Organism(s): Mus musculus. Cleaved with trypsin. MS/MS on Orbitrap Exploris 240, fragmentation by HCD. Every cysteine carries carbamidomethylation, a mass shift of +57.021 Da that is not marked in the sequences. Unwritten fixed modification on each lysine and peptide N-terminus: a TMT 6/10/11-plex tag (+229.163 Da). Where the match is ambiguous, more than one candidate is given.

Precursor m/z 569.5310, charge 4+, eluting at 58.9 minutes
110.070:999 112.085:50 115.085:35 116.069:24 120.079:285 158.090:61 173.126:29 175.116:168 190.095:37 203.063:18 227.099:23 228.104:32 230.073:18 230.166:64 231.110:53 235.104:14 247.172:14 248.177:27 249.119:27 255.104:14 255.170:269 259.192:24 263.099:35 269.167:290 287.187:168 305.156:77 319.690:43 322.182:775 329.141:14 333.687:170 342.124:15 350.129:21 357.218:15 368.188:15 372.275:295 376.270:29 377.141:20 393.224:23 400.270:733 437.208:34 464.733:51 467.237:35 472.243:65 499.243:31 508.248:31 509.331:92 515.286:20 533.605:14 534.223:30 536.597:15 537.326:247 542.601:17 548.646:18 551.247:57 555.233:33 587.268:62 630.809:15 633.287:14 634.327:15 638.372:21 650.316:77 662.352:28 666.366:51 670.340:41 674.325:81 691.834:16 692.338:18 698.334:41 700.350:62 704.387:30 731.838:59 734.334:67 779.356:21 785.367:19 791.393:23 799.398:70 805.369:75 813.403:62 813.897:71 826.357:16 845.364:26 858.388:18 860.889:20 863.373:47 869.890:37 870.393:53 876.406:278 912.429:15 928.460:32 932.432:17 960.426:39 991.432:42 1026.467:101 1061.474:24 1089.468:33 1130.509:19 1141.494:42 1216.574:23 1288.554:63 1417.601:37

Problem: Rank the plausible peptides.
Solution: GLHEFDSLRDPEVNDFR, very strong, 99%

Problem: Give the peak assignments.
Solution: H immonium = 110.070 | R-NH3 immonium = 112.085 | F immonium = 120.079 | y1-NH3 = 158.090 | y1 = 175.116 | DS internal = 203.063 | PE internal = 227.099 | ND internal = 230.073 | tag ion = 230.166 | FD-CO internal = 235.104 | a1 = 259.192 | FD internal = 263.099 | b3^2+ = 269.167 | b1 = 287.187 | y2-NH3 = 305.156 | y2 = 322.182 | VND internal = 329.141 | b4^2+ = 333.687 | DPE internal = 342.124 | FDS internal = 350.129 | SLR internal = 357.218 | a2 = 372.275 | NDF internal = 377.141 | b2 = 400.270 | y3 = 437.208 | b6^2+ = 464.733 | b10^3+ = 467.237 | DSLR internal = 472.243 | b7-H2O^2+ = 499.243 | b7^2+ = 508.248 | a3 = 509.331 | y4-NH3 = 534.223 | b3 = 537.326 | b12^3+ = 542.601 | y4 = 551.247 | PEVND internal = 555.233 | y10^2+ = 630.809 | y5-NH3 = 633.287 | b9-NH3^2+ = 634.327 | a4 = 638.372 | y5 = 650.316 | b4 = 666.366 | y11^2+ = 674.325 | b10-NH3^2+ = 691.834 | b10-NH3^2+ isotope = 692.338 | b10^2+ = 700.350 | y12^2+ = 731.838 | y6 = 779.356 | y13^2+ = 805.369 | b12^2+ = 813.403 | b12^2+ isotope = 813.897 | y14-H2O^2+ = 860.889 | y14^2+ = 869.890 | y14^2+ isotope = 870.393 | y7 = 876.406 | b6 = 928.460 | y8 = 991.432 | y9-NH3 = 1130.509

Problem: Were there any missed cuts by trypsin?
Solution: Missed cleavage count: 1; located after R9.

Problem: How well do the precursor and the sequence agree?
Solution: Expected m/z 569.5381; deviation -12.4 ppm.

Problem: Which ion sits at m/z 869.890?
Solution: Assignment for m/z 869.890: y14^2+, i.e. the last 14 residues (EFDSLRDPEVNDFR), charge 2+.

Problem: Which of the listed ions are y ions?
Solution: y1, y2, y3, y4, y5, y6, y7, y8, y10, y11, y12, y13 and y14.